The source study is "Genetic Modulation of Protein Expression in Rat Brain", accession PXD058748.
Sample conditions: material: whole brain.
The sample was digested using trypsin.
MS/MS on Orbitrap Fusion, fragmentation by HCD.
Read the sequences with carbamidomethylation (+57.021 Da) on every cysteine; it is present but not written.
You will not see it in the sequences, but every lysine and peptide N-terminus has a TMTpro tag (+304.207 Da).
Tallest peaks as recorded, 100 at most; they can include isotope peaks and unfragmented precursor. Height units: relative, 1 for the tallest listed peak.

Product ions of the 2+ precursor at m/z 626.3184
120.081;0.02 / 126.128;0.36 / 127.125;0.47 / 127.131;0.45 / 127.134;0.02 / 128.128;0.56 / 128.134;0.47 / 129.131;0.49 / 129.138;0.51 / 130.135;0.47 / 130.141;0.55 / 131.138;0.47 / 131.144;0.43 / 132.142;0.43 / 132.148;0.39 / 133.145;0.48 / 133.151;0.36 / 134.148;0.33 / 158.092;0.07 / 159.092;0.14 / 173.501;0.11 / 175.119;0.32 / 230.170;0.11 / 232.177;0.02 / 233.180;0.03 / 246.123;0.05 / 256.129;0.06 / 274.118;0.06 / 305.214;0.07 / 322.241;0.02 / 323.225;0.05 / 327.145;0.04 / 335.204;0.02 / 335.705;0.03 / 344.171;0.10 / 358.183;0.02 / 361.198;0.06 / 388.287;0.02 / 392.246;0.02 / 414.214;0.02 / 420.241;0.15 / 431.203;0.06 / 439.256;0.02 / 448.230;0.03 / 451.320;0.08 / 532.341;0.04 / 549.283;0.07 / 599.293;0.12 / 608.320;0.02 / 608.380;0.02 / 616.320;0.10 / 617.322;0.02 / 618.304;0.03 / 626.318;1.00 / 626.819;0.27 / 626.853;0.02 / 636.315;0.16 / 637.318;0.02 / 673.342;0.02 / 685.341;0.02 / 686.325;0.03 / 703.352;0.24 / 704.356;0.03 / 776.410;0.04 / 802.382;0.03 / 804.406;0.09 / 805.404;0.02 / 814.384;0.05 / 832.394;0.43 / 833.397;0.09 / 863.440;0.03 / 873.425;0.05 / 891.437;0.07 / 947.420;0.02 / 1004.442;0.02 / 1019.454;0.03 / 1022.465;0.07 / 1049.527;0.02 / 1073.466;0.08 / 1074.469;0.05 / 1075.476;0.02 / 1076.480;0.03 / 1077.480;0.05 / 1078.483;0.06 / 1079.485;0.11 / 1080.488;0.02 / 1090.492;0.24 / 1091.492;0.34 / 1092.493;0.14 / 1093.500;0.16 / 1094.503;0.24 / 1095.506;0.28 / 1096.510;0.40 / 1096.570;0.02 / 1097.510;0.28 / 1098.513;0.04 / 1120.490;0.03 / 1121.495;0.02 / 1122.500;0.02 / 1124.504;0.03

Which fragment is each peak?
126.128,reporter
127.125,reporter
127.131,reporter
127.134,reporter
128.128,reporter
128.134,reporter
129.131,reporter
129.138,reporter
130.135,reporter
130.141,reporter
131.138,reporter
131.144,reporter
132.142,reporter
132.148,reporter
133.145,reporter
133.151,reporter
134.148,reporter
158.092,y1-NH3
159.092,imm. W
175.119,y1
246.123,internal SW-CO
256.129,internal SPA
274.118,internal SW
305.214,cleaved tag
344.171,y2-NH3
361.198,y2
392.246,a1
420.241,b1
431.203,y3-NH3
448.230,y3
549.283,b2
599.293,y5-NH3
608.320,a3
616.320,y5
617.322,y5 isotope
618.304,b3-H2O
626.318,precursor 2+
626.819,precursor 2+ isotope
636.315,b3
637.318,b3 isotope
685.341,y6-H2O
686.325,y6-NH3
703.352,y6
704.356,y6 isotope
776.410,a5
804.406,b5
805.404,b5 isotope
814.384,y7-H2O
832.394,y7
833.397,y7 isotope
863.440,a6
873.425,b6-H2O
891.437,b6

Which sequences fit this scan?
  DESPASWR (99%)

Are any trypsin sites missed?
None were missed.

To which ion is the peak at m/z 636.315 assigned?
Identity of m/z 636.315: b3 - the first 3 residues (DES), charge 1+.

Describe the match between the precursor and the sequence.
Expected m/z 626.3181; deviation +0.5 ppm.